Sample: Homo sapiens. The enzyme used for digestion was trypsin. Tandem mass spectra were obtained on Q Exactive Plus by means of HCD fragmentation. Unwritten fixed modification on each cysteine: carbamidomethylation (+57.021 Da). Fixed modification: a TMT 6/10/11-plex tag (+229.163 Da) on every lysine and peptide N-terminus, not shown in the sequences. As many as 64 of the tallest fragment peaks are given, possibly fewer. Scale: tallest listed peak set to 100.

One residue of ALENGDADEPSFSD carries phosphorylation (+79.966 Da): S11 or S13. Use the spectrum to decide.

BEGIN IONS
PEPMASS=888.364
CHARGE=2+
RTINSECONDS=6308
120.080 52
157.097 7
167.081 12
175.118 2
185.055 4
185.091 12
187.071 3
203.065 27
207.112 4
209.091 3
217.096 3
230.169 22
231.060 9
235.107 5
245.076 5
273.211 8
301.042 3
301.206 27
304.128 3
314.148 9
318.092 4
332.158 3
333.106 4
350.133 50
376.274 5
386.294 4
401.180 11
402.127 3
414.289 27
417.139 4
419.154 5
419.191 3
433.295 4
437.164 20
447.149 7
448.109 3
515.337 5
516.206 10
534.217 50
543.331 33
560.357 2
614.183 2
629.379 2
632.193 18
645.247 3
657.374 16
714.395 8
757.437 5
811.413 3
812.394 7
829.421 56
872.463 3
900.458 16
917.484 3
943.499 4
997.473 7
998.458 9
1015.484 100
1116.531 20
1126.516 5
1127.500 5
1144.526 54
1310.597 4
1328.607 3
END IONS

The position is S13, as in ALENGDADEPSFS[Phospho]D. Judged by y2 at 301.042, y3 at 448.109 and b11 at 1328.607, the fit is to S13 and not to S11.

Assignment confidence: 99%
Ion assignments: {"120.080": "F immonium", "157.097": "int(PS-CO)", "167.081": "int(PS-H2O)", "185.091": "int(PS)", "187.071": "int(DA)", "203.065": "y2-H3PO4", "207.112": "int(SF-CO)", "217.096": "int(SF-H2O)", "230.169": "intact tag", "235.107": "int(SF)", "245.076": "int(DE)", "273.211": "a1", "301.042": "y2", "301.206": "b1", "314.148": "int(PSF-H2O)", "332.158": "int(PSF)", "350.133": "y3-H3PO4", "386.294": "a2", "414.289": "b2", "437.164": "y4-H3PO4", "448.109": "y3", "515.337": "a3", "534.217": "y5-H3PO4", "543.331": "b3", "614.183": "y5-H2O", "629.379": "a4", "632.193": "y5", "657.374": "b4", "714.395": "b5", "811.413": "b6-H2O", "812.394": "b6-NH3", "829.421": "b6", "872.463": "a7", "900.458": "b7", "997.473": "b8-H2O", "998.458": "b8-NH3", "1015.484": "b8", "1116.531": "a9", "1126.516": "b9-H2O", "1127.500": "b9-NH3", "1144.526": "b9", "1310.597": "b11-H2O", "1328.607": "b11"}